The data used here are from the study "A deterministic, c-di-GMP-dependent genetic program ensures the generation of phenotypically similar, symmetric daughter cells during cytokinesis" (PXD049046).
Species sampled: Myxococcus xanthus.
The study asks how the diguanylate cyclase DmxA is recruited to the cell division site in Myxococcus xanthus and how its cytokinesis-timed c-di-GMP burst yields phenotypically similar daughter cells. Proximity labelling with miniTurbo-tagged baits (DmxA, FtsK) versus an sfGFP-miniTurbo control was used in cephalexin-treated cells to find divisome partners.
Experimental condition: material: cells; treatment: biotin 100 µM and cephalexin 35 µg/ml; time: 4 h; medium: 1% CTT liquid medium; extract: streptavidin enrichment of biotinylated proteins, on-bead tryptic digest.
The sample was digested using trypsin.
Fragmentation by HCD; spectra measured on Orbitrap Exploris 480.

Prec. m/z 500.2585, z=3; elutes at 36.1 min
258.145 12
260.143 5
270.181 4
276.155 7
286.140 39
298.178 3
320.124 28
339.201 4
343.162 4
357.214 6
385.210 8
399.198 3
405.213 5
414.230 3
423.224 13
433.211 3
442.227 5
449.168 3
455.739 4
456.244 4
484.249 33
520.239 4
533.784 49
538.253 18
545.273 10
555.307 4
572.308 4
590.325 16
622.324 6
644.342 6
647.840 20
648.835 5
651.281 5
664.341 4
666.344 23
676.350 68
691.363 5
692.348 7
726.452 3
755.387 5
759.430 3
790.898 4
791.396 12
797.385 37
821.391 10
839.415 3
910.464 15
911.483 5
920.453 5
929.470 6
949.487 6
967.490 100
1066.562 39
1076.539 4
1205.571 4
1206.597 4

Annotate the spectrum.
- 258.145: y(2)-H2O
- 260.143: int. MK
- 270.181: int. IVG
- 276.155: y(2)
- 286.140: int. GDI
- 320.124: b(3)
- 385.210: int. GDIV
- 399.198: y(6) 2+
- 405.213: y(3)-H2O
- 423.224: y(3)
- 433.211: b(4)
- 455.739: y(7) 2+
- 456.244: y(7) 2+ M+1
- 484.249: y(8) 2+
- 520.239: y(4)-H2O
- 533.784: y(9) 2+
- 538.253: y(4)
- 590.325: y(10) 2+
- 647.840: y(11) 2+
- 666.344: y(5)
- 676.350: y(12) 2+
- 797.385: y(6)
- 910.464: y(7)
- 949.487: y(8)-H2O
- 967.490: y(8)
- 1066.562: y(9)
- 1076.539: b(10)
- 1206.597: b(11)-NH3

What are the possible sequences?
#1 FGDIVGLMKDFEK (prob. 99%)

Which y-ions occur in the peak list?
y2, y3, y4, y5, y6, y7, y8, y9, y10, y11 and y12.

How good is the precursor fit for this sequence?
Calculated m/z: 500.2585; error: -0.1 ppm.